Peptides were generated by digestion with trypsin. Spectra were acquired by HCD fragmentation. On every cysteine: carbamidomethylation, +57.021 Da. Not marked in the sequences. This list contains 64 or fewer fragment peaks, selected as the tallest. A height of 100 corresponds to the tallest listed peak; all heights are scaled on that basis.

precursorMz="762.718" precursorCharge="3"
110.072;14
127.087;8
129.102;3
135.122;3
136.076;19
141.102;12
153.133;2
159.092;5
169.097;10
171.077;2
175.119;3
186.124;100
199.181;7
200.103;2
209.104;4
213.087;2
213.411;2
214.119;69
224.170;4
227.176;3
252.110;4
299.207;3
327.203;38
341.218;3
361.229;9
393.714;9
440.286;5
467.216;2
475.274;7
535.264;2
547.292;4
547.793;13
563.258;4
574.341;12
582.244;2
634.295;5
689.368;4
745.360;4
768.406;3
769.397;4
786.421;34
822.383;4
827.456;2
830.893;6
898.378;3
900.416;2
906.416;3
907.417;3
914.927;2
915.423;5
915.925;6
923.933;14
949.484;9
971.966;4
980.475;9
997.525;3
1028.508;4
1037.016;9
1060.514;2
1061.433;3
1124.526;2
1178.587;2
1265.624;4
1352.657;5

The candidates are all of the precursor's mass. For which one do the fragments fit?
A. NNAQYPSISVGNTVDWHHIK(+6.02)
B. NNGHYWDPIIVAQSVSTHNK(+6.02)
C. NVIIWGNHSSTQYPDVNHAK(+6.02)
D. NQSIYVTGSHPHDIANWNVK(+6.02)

The answer is C, NVIIWGNHSSTQYPDVNHAK(+6.02). Count the b and y ions that match: 1 for A, 1 for B, 20 for C and 1 for D.

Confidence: firm
Explained peaks:
- H immonium, 110.07
- y1-18, 135.12
- Y immonium, 136.08
- y1, 153.13
- W immonium, 159.09
- a2, 186.12
- internal-II-28, 199.18
- internal-HA, 209.10
- internal-PD, 213.09
- b2, 214.12
- y2, 224.17
- internal-II, 227.18
- internal-NH, 252.11
- a3, 299.21
- b3, 327.20
- y3, 361.23
- y7^2, 393.71
- b4, 440.29
- y4, 475.27
- internal-PDVNH, 563.26
- y5, 574.34
- internal-PDVNHA, 634.30
- y6, 689.37
- y13^2, 745.36
- y7-18, 768.41
- y7-17, 769.40
- y7, 786.42
- y15-17^2, 822.38
- y15^2, 830.89
- y16-18^2, 914.93
- y16-17^2, 915.42
- y16-17^2+i, 915.93
- y16^2, 923.93
- y8, 949.48
- y17-17^2, 971.97
- y17^2, 980.48
- y18-17^2, 1028.51
- y18^2, 1037.02
- y9-17, 1060.51
- y10, 1178.59
- y11, 1265.62
- y12, 1352.66